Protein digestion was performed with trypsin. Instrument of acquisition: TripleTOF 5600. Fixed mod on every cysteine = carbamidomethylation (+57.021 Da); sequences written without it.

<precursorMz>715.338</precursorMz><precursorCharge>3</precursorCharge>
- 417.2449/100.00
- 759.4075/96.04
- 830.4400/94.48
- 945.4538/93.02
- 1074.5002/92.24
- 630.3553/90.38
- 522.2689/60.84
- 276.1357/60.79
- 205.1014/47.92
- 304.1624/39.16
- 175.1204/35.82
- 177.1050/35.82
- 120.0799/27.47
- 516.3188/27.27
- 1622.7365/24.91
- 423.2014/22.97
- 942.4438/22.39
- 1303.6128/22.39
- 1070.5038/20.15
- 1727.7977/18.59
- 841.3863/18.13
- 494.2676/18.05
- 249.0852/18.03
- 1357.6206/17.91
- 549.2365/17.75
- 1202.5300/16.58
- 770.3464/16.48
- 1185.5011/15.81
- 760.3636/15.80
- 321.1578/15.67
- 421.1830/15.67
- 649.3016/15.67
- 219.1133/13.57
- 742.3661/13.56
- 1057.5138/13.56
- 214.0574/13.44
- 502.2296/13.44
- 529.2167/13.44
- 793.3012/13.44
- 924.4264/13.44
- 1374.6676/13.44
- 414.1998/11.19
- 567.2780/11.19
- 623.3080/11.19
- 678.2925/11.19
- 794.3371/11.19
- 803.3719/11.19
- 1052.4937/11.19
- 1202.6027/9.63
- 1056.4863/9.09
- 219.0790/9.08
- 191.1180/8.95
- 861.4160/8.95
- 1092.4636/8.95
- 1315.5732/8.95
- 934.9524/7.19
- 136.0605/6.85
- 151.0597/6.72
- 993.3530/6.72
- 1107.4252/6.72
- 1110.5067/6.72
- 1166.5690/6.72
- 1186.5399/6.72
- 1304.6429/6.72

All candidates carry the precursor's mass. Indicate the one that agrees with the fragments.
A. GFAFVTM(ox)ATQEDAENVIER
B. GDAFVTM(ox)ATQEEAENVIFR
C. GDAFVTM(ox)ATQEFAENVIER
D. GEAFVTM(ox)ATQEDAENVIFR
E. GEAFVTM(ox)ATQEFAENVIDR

Answer: A, GFAFVTM(ox)ATQEDAENVIER. Looking at matched b and y ions, we get 22 for A, 1 for B, 7 for C, 3 for D and 3 for E.

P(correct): 99%
Fragment ions:
ion	m/z
immonium F	120.08
y1	175.12
a2	177.11
internal FA-CO	191.12
internal M(ox)A	219.08
internal FA	219.11
b3	276.14
y2	304.16
internal AENV	414.20
y3	417.24
b4	423.20
y4	516.32
b5	522.27
b6	623.31
y5	630.36
y6-NH3	742.37
y6	759.41
b7	770.35
y14-NH3++	803.37
y7	830.44
b8	841.39
y15++	861.42
b9-H2O	924.43
y16++	934.95
b9	942.44
y8	945.45
b10-H2O	1052.49
y9-H2O	1056.49
b10	1070.50
y9	1074.50
y11	1303.61
y12-NH3	1357.62
y12	1374.67
y14	1622.74